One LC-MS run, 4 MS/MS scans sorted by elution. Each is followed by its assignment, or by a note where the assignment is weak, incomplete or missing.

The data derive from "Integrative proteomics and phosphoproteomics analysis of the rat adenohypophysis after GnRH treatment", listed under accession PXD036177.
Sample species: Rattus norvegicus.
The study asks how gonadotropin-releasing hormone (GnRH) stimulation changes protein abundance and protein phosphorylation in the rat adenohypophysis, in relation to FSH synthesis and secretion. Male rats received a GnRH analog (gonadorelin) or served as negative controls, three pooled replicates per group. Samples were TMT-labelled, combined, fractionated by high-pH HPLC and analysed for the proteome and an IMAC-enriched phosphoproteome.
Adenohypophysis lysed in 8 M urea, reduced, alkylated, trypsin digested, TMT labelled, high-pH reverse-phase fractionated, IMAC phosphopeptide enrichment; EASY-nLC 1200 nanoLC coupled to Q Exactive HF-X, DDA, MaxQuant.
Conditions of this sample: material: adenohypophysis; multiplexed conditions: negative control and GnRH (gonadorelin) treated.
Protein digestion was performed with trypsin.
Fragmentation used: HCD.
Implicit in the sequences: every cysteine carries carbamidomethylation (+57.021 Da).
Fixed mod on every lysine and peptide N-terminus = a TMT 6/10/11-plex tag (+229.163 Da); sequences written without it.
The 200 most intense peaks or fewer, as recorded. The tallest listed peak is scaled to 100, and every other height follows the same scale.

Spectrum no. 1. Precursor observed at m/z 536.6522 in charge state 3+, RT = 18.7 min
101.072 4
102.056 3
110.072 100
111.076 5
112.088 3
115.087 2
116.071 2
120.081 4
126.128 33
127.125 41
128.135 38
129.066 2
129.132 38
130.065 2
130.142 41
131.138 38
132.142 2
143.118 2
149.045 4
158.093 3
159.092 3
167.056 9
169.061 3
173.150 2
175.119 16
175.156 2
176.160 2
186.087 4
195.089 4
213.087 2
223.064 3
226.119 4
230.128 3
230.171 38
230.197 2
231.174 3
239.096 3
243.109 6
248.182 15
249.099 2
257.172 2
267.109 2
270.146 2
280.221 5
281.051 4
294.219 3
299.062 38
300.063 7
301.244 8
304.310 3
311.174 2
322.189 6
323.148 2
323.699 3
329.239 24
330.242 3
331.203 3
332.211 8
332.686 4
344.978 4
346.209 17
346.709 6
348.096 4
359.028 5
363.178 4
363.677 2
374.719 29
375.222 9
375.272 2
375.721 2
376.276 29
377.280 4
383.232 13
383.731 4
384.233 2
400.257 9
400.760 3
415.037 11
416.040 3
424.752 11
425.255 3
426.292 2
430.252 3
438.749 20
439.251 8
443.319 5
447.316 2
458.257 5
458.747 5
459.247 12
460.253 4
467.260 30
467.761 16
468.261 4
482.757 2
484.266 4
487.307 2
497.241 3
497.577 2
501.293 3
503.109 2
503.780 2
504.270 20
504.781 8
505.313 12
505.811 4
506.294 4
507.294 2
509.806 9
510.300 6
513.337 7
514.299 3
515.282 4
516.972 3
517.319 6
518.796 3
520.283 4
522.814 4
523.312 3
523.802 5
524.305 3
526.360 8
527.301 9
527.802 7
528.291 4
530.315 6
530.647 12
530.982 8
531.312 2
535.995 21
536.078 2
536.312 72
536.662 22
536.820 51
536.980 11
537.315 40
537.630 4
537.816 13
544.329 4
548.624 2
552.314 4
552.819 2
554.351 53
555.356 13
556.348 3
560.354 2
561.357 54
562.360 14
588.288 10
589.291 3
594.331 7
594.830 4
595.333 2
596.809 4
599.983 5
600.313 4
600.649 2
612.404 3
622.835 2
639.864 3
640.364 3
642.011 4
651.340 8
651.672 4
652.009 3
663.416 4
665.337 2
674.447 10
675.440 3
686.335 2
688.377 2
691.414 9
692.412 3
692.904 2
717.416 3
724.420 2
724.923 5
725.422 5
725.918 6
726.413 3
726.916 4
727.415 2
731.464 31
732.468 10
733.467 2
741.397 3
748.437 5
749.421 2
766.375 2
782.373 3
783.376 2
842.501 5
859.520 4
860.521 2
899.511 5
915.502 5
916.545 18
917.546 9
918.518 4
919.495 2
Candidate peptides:
- VPQHGQGLGQK picked at isotope +1 (confidence 0.90)
Formula: C65[13C]8H121N19[15N]2O19
Peak labels: [(101.072, "immonium Q"), (110.072, "immonium H"), (111.076, "immonium H iso1"), (126.128, "reporter ion"), (127.125, "reporter ion"), (128.135, "reporter ion"), (129.132, "reporter ion"), (130.142, "reporter ion"), (131.138, "reporter ion"), (132.142, "reporter ion iso1"), (158.093, "internal GQ-CO"), (186.087, "internal GQ"), (195.089, "internal HG"), (226.119, "internal PQ"), (230.171, "whole tag"), (231.174, "whole tag iso1"), (243.109, "internal GQG"), (301.244, "a1"), (323.148, "internal QHG"), (329.239, "b1"), (330.242, "b1 iso1"), (346.209, "b4++"), (346.709, "b4++ iso1"), (363.178, "internal PQH"), (374.719, "b5++"), (375.222, "b5++ iso1"), (375.721, "b5++ iso2"), (376.276, "y1"), (377.280, "y1 iso1"), (426.292, "b2"), (438.749, "b6++"), (439.251, "b6++ iso1"), (458.257, "b7-H2O++"), (458.747, "b7-NH3++"), (459.247, "b7-NH3++ iso1"), (467.260, "b7++"), (467.761, "b7++ iso1"), (468.261, "b7++ iso2"), (487.307, "y2-NH3"), (518.796, "y8-NH3++"), (523.802, "b8++"), (524.305, "b8++ iso1"), (526.360, "a3"), (527.301, "y8++"), (527.802, "y8++ iso1"), (530.315, "precursor-H2O+++"), (530.647, "precursor-NH3+++"), (530.982, "precursor-NH3+++ iso1"), (531.312, "precursor-NH3+++ iso2"), (544.329, "y3-NH3"), (552.314, "b9++"), (552.819, "b9++ iso1"), (554.351, "b3"), (555.356, "b3 iso1"), (561.357, "y3"), (562.360, "y3 iso1"), (639.864, "y10++"), (640.364, "y10++ iso1"), (663.416, "a4"), (674.447, "y4"), (691.414, "b4"), (692.412, "b4 iso1"), (731.464, "y5"), (732.468, "y5 iso1"), (733.467, "y5 iso2"), (748.437, "b5"), (842.501, "y6-NH3"), (859.520, "y6"), (860.521, "y6 iso1"), (899.511, "y7-NH3"), (915.502, "b7-H2O"), (916.545, "y7"), (917.546, "y7 iso1")]

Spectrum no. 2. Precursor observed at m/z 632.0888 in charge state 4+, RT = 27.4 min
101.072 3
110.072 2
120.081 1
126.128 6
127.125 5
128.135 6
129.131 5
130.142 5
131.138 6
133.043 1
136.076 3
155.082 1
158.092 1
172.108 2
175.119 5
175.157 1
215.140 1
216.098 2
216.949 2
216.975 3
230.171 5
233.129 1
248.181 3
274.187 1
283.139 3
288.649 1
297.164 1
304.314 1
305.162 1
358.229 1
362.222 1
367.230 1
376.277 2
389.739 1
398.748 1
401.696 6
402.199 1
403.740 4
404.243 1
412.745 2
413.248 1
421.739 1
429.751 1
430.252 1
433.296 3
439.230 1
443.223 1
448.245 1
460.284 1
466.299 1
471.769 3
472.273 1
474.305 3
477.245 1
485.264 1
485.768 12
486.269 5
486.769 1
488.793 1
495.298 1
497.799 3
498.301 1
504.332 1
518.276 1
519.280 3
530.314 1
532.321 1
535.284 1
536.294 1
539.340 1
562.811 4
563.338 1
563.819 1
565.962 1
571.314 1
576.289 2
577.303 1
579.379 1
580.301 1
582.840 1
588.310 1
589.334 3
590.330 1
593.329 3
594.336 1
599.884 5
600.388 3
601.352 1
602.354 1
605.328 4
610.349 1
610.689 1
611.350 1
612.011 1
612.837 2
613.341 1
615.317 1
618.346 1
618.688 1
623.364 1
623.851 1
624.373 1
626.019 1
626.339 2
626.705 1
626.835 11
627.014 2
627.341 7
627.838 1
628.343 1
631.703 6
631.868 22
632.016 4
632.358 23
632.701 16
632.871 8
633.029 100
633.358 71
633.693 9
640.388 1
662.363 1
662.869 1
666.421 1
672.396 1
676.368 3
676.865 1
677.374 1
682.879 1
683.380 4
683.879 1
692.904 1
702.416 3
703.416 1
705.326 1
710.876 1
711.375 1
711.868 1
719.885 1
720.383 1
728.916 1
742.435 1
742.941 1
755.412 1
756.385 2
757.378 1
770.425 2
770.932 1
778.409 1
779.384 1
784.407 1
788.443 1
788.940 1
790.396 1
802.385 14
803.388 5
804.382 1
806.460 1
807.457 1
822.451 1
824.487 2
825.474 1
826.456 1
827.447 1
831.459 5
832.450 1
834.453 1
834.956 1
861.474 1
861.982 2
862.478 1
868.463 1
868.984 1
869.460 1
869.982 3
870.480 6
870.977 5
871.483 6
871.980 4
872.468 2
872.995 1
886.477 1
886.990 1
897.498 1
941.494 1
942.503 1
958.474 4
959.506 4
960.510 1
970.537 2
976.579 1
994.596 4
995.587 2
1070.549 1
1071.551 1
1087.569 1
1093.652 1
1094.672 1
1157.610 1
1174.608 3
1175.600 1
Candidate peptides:
- RGAGTP[Oxidation]GQPGQVSQQELDTVVR (confidence 0.55)
- something else (confidence 0.45)
Peak labels: [(101.072, "immonium Q"), (126.128, "reporter ion"), (127.125, "reporter ion"), (128.135, "reporter ion"), (129.131, "reporter ion"), (130.142, "reporter ion"), (131.138, "reporter ion"), (158.092, "y1-NH3"), (175.119, "y1"), (230.171, "whole tag"), (274.187, "y2"), (283.139, "internal GQP"), (421.739, "b7++"), (443.223, "internal QVSQ"), (474.305, "y4"), (485.768, "b8++"), (486.269, "b8++ iso1"), (486.769, "b8++ iso2"), (535.284, "y9-H2O++"), (562.811, "b10++"), (571.314, "y5-H2O"), (589.334, "y5"), (626.835, "b11++"), (627.341, "b11++ iso1"), (627.838, "b11++ iso2"), (628.343, "b11++ iso3"), (672.396, "b5"), (676.368, "b12++"), (676.865, "b12++ iso1"), (702.416, "y6"), (703.416, "y6 iso1"), (710.876, "b13-H2O++"), (711.375, "b13-H2O++ iso1"), (719.885, "b13++"), (720.383, "b13++ iso1"), (778.409, "y14++"), (831.459, "y7"), (959.506, "y8"), (960.510, "y8 iso1"), (970.537, "b8"), (1070.549, "y21++"), (1087.569, "y9"), (1174.608, "y10")]

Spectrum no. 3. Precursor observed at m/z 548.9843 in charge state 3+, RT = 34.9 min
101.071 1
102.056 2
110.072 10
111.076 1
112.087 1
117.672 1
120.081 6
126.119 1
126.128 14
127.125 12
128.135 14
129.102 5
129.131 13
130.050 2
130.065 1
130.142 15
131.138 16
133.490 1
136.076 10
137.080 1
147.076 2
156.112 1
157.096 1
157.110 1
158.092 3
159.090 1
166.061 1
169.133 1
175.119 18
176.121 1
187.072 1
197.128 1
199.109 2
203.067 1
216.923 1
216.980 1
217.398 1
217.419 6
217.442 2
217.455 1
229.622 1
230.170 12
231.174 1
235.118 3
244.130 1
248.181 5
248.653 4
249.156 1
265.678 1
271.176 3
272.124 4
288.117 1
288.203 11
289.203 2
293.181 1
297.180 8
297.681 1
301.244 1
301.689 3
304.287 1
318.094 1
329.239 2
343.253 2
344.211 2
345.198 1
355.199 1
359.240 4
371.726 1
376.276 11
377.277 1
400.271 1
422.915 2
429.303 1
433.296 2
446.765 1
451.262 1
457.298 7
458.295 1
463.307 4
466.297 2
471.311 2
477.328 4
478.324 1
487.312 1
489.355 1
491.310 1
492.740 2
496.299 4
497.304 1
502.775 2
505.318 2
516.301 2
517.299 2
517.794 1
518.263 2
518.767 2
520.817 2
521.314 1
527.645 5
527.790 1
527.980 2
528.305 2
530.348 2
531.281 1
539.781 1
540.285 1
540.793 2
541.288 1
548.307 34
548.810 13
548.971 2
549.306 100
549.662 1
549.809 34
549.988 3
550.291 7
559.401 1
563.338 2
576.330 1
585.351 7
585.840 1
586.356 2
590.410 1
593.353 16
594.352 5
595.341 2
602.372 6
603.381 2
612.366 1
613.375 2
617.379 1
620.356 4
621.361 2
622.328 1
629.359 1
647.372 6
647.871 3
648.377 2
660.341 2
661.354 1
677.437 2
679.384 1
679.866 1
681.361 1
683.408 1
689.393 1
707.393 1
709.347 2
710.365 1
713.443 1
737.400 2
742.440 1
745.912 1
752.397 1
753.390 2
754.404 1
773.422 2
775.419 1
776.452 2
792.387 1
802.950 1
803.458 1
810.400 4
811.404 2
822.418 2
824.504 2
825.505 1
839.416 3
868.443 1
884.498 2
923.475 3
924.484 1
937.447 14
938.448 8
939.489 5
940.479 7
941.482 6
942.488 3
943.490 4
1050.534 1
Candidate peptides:
- LQNIADASPEK picked at isotope +1 (confidence 0.80)
- something else (confidence 0.20)
Peak labels: [(101.071, "immonium Q"), (102.056, "immonium E"), (126.119, "reporter ion"), (126.128, "reporter ion"), (127.125, "reporter ion"), (128.135, "reporter ion"), (129.131, "reporter ion"), (130.142, "reporter ion"), (131.138, "reporter ion"), (230.170, "whole tag"), (231.174, "whole tag iso1"), (301.689, "y3++"), (343.253, "b1"), (345.198, "y4++"), (376.276, "y1"), (377.277, "y1 iso1"), (471.311, "b2"), (487.312, "y2-H2O"), (505.318, "y2"), (585.351, "b3"), (586.356, "b3 iso1"), (602.372, "y3"), (603.381, "y3 iso1"), (689.393, "y4"), (742.440, "y5-H2O"), (884.498, "b6")]

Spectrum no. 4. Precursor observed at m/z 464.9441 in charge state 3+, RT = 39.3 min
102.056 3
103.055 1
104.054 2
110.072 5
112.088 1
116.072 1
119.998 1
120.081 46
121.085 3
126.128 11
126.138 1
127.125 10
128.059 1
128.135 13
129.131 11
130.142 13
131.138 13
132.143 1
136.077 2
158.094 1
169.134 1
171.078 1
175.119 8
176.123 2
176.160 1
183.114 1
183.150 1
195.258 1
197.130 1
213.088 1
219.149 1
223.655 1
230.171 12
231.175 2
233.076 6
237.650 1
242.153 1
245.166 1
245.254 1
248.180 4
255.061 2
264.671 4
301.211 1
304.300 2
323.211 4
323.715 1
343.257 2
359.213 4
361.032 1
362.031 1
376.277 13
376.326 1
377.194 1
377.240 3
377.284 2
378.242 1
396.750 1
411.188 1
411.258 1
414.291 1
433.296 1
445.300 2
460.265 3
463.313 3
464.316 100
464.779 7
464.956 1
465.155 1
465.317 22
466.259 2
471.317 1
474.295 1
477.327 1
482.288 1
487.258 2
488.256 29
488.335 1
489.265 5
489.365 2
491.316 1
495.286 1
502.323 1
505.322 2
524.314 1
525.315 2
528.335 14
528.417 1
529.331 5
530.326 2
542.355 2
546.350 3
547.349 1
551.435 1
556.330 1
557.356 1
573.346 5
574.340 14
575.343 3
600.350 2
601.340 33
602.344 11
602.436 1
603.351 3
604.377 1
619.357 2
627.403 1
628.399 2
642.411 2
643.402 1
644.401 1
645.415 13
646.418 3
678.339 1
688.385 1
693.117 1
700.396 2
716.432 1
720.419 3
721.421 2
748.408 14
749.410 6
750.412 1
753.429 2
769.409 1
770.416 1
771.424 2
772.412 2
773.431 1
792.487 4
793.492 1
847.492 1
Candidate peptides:
- EELFVT[Dehydrated]SK (confidence 0.85)
- something else (confidence 0.15)
Formula: C59[13C]8H107N11[15N]2O18 | Protein match: Aldo-keto reductase family 1 member A1 (Akr1a1, P51635) | Protein positions: 73-80 | Protein's organism: Rattus norvegicus
Peak labels: [(102.056, "immonium E"), (120.081, "immonium F"), (121.085, "immonium F iso1"), (126.128, "reporter ion"), (127.125, "reporter ion"), (128.135, "reporter ion"), (129.131, "reporter ion"), (130.142, "reporter ion"), (131.138, "reporter ion"), (132.143, "reporter ion iso1"), (171.078, "internal T[Dehydrated]S"), (183.114, "internal VT[Dehydrated]"), (230.171, "whole tag"), (231.175, "whole tag iso1"), (264.671, "y3-H2O++"), (323.211, "y4++"), (323.715, "y4++ iso1"), (359.213, "b1"), (376.277, "y1"), (396.750, "y5++"), (445.300, "y2-H2O"), (460.265, "a2"), (463.313, "y2"), (488.256, "b2"), (528.335, "y3-H2O"), (546.350, "y3"), (547.349, "y3 iso1"), (573.346, "a3"), (601.340, "b3"), (602.344, "b3 iso1"), (603.351, "b3 iso2"), (627.403, "y4-H2O"), (645.415, "y4"), (646.418, "y4 iso1"), (720.419, "a4"), (721.421, "a4 iso1"), (748.408, "b4"), (749.410, "b4 iso1"), (750.412, "b4 iso2"), (792.487, "y5"), (793.492, "y5 iso1")]